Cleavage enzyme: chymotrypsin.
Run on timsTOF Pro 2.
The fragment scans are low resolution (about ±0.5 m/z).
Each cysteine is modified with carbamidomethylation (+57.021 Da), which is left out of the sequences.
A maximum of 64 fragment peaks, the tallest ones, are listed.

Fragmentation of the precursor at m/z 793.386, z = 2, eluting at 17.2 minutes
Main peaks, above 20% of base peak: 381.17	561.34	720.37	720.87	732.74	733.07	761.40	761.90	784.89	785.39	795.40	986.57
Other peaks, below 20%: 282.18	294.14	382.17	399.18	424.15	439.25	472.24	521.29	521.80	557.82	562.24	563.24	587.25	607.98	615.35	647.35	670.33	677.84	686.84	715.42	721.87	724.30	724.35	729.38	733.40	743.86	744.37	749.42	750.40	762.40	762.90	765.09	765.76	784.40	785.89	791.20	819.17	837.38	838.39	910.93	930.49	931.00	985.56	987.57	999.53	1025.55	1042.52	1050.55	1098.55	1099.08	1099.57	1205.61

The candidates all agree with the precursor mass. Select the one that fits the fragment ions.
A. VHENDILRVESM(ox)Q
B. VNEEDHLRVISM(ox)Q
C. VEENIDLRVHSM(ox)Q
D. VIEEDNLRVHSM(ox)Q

Result: B, VNEEDHLRVISM(ox)Q.

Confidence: 0.99
Identified fragments:
y2 294.14
y3 381.17
y3+i 382.17
b4 472.24
y9²⁺ 557.82
b5 587.25
y11-H2O²⁺ 677.84
y11²⁺ 686.84
b6 724.30
y12²⁺ 743.86
y6 749.42
precursor-H2O²⁺ 784.40
b7-H2O 819.17
b7 837.38
y8 999.53
b10 1205.61